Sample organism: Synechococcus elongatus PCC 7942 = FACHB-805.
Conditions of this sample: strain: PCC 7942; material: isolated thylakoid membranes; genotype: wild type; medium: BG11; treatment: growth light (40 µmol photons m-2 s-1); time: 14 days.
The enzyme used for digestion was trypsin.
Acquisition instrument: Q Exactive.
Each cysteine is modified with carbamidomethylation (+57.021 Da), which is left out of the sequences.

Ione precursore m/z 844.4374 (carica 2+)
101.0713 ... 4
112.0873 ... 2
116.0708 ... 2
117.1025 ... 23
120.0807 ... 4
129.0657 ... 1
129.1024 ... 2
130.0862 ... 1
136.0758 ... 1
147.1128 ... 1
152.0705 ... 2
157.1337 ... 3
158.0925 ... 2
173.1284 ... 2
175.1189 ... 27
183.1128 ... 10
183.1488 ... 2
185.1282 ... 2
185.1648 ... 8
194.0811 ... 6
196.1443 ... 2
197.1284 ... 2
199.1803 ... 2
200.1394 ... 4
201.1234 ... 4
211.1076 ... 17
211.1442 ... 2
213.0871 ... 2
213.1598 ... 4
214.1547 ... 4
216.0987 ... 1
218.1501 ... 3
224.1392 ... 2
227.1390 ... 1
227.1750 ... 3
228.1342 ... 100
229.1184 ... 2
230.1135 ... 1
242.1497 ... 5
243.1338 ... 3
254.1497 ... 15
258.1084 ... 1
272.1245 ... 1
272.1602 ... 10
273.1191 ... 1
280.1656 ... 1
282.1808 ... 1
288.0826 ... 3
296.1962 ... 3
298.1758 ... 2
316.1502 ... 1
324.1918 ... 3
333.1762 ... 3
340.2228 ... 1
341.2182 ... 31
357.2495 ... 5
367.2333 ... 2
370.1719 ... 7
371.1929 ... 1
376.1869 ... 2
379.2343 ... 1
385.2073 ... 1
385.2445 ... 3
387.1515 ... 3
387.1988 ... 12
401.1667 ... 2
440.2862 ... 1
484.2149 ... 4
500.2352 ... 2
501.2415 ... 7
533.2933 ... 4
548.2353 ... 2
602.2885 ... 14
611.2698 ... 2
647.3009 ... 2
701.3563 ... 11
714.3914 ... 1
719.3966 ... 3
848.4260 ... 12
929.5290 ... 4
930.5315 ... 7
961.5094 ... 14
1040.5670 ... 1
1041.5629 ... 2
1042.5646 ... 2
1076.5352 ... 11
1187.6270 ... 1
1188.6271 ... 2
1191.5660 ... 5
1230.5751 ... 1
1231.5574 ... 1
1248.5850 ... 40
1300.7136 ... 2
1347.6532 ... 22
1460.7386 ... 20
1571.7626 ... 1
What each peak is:
immonium Q: 101.0713
immonium R-NH3: 112.0873
immonium F: 120.0807
y1-NH3: 158.0925
internal-VT-CO: 173.1284
y1: 175.1189
internal-VT-H2O: 183.1128
internal-LV-CO: 185.1648
a2: 200.1394
internal-VT: 201.1234
b2-NH3: 211.1076
internal-PD: 213.0871
internal-LV: 213.1598
internal-QL-CO: 214.1547
internal-TN: 216.0987
b2: 228.1342
internal-DL: 229.1184
internal-QL: 242.1497
internal-VGD: 272.1245
y2-NH3: 273.1191
internal-GDD: 288.0826
b3-NH3: 324.1918
b3: 341.2182
y3-NH3: 370.1719
internal-DLF: 376.1869
internal-LVGD: 385.2073
internal-VGDD: 387.1515
y3: 387.1988
internal-GDDL: 401.1667
b4: 440.2862
y4-NH3: 484.2149
y4: 501.2415
y5: 602.2885
y6: 701.3563
y7: 848.4260
y8: 961.5094
y9: 1076.5352
b11: 1187.6270
b11 13C: 1188.6271
y10: 1191.5660
y11-H2O: 1230.5751
y11-NH3: 1231.5574
y11: 1248.5850
y12: 1347.6532
y13: 1460.7386
y14-NH3: 1571.7626
Putative IDs:
#1 VQLVGDDLFVTNPDR (confidence 0.99)
Mods: none; Formula: C74H118N20O25; Monoisotopic mass: 1686.8577 Da; Mass error: +1.5 ppm; Share of listed intensity explained: 74%; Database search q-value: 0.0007; Protein: Enolase (eno, Q31QJ8); Protein positions: 309-323; Neutral mass: 1686.860 Da